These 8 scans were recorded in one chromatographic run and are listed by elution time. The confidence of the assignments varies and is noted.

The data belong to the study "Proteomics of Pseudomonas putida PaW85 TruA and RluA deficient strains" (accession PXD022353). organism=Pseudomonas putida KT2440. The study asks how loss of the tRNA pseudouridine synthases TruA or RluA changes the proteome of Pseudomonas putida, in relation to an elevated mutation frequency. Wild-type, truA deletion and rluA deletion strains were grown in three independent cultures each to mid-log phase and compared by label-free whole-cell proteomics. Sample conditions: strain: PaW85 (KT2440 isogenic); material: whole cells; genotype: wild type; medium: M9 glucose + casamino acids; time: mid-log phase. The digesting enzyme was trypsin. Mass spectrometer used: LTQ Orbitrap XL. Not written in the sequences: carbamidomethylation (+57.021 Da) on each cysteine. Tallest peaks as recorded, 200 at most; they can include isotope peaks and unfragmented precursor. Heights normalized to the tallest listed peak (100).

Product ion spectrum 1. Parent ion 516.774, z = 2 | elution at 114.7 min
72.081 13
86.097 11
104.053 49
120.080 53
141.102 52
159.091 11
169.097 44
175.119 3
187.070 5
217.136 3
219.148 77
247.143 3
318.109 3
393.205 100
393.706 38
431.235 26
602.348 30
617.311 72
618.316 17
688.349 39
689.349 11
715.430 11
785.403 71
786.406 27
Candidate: FVPAWGQAR selected as M+1 (confidence 99%)
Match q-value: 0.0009
Protein match: Isoleucine--tRNA ligase (ileS, Q88Q92)
Precursor neutral mass: 1031.533 Da (M+1 peak)
Peak assignments:
mz,ion
72.081,imm(V)
120.080,imm(F)
141.102,internal-PA-CO
159.091,imm(W)
169.097,internal-PA
175.119,y1
219.148,a2
247.143,b2
393.205,y7++
393.706,y7++ M+1
431.235,y4
617.311,y5
618.316,y5 M+1
688.349,y6
689.349,y6 M+1
785.403,y7
786.406,y7 M+1

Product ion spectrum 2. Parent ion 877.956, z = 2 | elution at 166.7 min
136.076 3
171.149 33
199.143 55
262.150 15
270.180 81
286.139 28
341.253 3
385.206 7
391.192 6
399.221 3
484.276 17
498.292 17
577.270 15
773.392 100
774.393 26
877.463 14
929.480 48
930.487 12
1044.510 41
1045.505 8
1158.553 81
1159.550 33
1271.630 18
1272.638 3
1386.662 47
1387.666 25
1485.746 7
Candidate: VVAVDINN[+0.9840]GVPVWESR (confidence 99%)
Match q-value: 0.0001
Protein match: Outer membrane protein assembly factor BamB (bamB, Q88PJ4)
Precursor neutral mass: 1753.897 Da
Peak assignments:
mz,ion
171.149,a2
199.143,b2
262.150,y2
270.180,b3
286.139,internal-AVD
385.206,internal-VAVD
391.192,y3
399.221,internal-AVDI
484.276,b5
577.270,y4
773.392,y6
774.393,y6 M+1
929.480,y8
930.487,y8 M+1
1044.510,y9
1045.505,y9 M+1
1158.553,y10
1159.550,y10 M+1
1271.630,y11
1272.638,y11 M+1
1386.662,y12
1387.666,y12 M+1
1485.746,y13

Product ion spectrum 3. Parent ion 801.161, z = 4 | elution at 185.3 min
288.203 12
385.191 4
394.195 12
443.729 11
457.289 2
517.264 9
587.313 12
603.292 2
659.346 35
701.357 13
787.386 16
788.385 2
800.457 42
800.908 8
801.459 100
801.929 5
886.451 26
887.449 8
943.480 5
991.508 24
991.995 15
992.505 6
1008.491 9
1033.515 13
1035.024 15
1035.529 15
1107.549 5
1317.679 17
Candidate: RHTSFSAVFVSPEIDDKVEIEINPSDLR selected as M+1 (confidence 90%)
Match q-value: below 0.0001
Protein match: Peptide chain release factor 2 (prfB, A0A140FW22)
Precursor neutral mass: 3200.615 Da (M+1 peak)
Peak assignments:
mz,ion
288.203,y2
385.191,b7-H2O++
394.195,b7++
443.729,b8++
517.264,b9++
587.313,y5
701.357,y6
787.386,b7
788.385,b7 M+1
800.908,precursor++++
886.451,b8
887.449,b8 M+1
943.480,y8
991.508,y17++
1033.515,b9
1035.024,y18++
1035.529,y18++ M+1

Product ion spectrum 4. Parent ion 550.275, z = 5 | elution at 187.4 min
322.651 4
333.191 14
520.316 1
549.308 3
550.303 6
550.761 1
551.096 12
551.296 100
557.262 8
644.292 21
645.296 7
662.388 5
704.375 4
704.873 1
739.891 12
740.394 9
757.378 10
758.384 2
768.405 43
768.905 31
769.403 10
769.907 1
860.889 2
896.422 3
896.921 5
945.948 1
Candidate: VAEVFHSVAAKYDLMNDVLSGGMHR selected as M+1 (confidence 60%)
Precursor neutral mass: 2746.339 Da (M+1 peak)
Peak assignments:
mz,ion
322.651,y6++
557.262,y5
644.292,y6
645.296,y6 M+1
757.378,y7
758.384,y7 M+1
945.948,b17++

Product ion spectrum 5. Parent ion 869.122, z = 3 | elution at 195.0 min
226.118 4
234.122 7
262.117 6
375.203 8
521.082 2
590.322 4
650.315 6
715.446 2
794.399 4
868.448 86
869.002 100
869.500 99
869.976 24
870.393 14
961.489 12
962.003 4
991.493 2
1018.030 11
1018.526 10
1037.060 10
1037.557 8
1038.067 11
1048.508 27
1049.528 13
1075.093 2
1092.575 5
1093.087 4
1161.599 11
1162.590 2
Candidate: NFLVKIN[+0.9840]GNIGNSALGSSIEEEVAK selected as M+1 (confidence 60%); alternatively NFLVKINGNIGN[+0.9840]SALGSSIEEEVAK selected as M+1 (confidence 15%); alternatively NFLVKINGN[+0.9840]IGNSALGSSIEEEVAK selected as M+1 (confidence 10%)
Protein match: Phosphomethylpyrimidine synthase (thiC, Q88DA5)
Precursor neutral mass: 2604.344 Da (M+1 peak)
Peak assignments, taking the likeliest candidate:
mz,ion
234.122,a2
262.117,b2
375.203,b3
715.446,b6
991.493,y9
1048.508,y10
1161.599,y11

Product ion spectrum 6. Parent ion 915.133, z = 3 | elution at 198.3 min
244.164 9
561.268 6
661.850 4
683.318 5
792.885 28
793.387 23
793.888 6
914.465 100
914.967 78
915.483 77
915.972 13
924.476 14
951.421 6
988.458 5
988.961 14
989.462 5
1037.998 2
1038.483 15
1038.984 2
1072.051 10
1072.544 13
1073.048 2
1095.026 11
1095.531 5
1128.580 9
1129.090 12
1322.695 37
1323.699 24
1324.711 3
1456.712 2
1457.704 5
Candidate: CEIQVSYAIGVAQPTSISINTFGTGK selected as M+2 (confidence 45%); alternatively CEIQVSYAIGVAQPTSISLNTFGTGK selected as M+2 (confidence 15%)
Precursor neutral mass: 2742.377 Da (M+2 peak)
Peak assignments, taking the likeliest candidate:
mz,ion
661.850,y13++
914.465,precursor+++
924.476,y9
951.421,b8
1322.695,y13
1323.699,y13 M+1
1324.711,y13 M+2

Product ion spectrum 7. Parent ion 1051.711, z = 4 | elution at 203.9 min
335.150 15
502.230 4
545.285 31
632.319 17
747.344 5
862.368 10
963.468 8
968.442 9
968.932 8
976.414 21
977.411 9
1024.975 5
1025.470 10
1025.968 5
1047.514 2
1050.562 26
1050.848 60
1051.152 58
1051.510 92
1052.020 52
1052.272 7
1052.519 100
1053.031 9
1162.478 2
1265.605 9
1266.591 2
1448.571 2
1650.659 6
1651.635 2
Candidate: LMQEIMAERYPASDWNIYAAQASDGDNWNDDSPICR selected as M+1 (confidence 75%); alternatively LMQEIMAERYPASDWN[+0.9840]IYAAQASDGDNWNDDSPICR (confidence 10%)
Protein match: UPF0229 protein PP_0396 (PP_0396, P59351)
Precursor neutral mass: 4202.815 Da (M+1 peak)
Peak assignments, taking the likeliest candidate:
mz,ion
335.150,y2
502.230,b4
545.285,y4
632.319,y5
747.344,y6
862.368,y7
968.442,b16++
976.414,y8
977.411,y8 M+1
1024.975,b17++
1025.470,b17++ M+1
1025.968,b17++ M+2
1162.478,y9
1265.605,b10
1448.571,y12
1650.659,y14

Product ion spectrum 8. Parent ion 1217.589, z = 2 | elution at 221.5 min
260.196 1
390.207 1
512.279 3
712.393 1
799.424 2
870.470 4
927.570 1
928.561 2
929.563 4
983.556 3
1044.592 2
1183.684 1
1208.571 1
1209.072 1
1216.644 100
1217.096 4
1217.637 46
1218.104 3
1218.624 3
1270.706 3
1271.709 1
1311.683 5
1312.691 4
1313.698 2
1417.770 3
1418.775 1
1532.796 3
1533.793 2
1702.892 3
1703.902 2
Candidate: MNQDNQGLDFSTVIASTVHDLK selected as M+1 (confidence 95%)
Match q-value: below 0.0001
Protein match: histidine kinase (PP_0769, Q88PS9)
Precursor neutral mass: 2433.163 Da (M+1 peak)
Peak assignments:
mz,ion
260.196,y2
512.279,y4
712.393,y6
799.424,y7
870.470,y8
983.556,y9
1183.684,y11
1208.571,precursor-NH3++
1209.072,precursor-NH3++ M+1
1217.096,precursor++
1270.706,y12
1271.709,y12 M+1
1417.770,y13
1418.775,y13 M+1
1532.796,y14
1533.793,y14 M+1
1702.892,y16
1703.902,y16 M+1